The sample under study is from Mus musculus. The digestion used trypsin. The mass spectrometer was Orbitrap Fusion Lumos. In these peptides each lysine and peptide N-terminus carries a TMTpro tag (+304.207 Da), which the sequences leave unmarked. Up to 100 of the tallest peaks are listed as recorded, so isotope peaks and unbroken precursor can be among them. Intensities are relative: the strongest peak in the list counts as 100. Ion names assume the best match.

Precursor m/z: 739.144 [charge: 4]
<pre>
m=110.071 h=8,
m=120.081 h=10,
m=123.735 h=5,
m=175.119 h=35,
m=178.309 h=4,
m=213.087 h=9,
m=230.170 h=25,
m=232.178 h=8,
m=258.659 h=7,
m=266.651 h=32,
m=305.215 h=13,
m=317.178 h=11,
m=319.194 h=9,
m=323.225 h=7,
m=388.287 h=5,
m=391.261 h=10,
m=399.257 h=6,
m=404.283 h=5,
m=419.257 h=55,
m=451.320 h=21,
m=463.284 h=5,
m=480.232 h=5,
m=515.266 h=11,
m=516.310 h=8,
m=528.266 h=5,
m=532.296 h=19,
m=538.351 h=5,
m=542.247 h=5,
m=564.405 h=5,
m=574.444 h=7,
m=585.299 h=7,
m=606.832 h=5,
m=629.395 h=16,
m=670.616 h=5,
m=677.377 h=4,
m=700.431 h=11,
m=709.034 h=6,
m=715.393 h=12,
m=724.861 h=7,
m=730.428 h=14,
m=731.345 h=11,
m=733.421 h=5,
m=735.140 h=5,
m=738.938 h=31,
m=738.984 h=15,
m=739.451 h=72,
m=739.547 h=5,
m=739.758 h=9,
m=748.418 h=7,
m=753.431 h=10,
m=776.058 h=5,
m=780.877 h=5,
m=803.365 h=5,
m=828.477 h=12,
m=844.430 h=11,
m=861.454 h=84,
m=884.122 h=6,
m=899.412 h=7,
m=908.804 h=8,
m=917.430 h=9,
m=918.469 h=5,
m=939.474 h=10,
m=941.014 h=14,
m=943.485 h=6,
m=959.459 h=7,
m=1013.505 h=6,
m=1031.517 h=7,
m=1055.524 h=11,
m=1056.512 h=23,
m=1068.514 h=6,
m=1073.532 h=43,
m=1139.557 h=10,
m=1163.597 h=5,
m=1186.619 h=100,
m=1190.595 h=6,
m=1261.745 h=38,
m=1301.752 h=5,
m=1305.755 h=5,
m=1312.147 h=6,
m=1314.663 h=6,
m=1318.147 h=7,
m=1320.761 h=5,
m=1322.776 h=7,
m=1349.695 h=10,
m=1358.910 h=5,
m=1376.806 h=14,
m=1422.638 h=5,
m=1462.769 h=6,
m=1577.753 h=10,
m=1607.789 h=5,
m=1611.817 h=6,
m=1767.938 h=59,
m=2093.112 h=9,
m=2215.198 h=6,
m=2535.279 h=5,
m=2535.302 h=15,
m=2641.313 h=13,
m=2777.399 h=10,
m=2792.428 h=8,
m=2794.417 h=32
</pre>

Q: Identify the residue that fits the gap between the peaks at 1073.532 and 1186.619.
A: The spacing comes out at 113.087. That corresponds to leucine or isoleucine (L/I), residue mass 113.084.

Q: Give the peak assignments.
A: 175.119 (y1 +R) | 532.296 (y4 +NSR) | 266.651 (y4(2+)) | 861.454 (y7 +LTD) | 1073.532 (y9 +PD) | 1186.619 (y10 +I) | 724.861 (y12(2+) +FD) | 1577.753 (y13 +E) | 709.034 (y15(3+) +KD) | 2535.302 (y19) | 419.257 (b1 +N) | 516.310 (b2 +P) | 629.395 (b3 +L) | 700.431 (b4 +A) | 1376.806 (b7 +EKD) | 753.431 (b8(2+) +E) | 1767.938 (b10 +FD) | 941.014 (b11(2+) +I) | 2093.112 (b13 +PD) | 515.266 (y4-NH3) | 731.345 (y6-NH3) | 844.430 (y7-NH3) | 959.459 (y8-NH3) | 480.232 (y8-NH3(2+)) | 1055.524 (y9-H2O) | 1056.512 (y9-NH3) | 528.266 (y9-H2O(2+)) | 585.299 (y10-NH3(2+)) | 391.261 (a1) | 213.087 (PD internal) | 542.247 (PDLTD internal) | 677.377 (EKD internal) | 748.418 (AEKD internal) | 120.081 (immonium F) | 305.215 (intact tag)

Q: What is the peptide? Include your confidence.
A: NPLAEKDEFDIPDLTDNSRR 0.99

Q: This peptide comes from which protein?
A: Serine/threonine-protein kinase MRCK gamma (Cdc42bpg, Q80UW5), residues 1379 to 1398.

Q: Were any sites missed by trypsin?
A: Yes: after K6 and R19 (2 in all).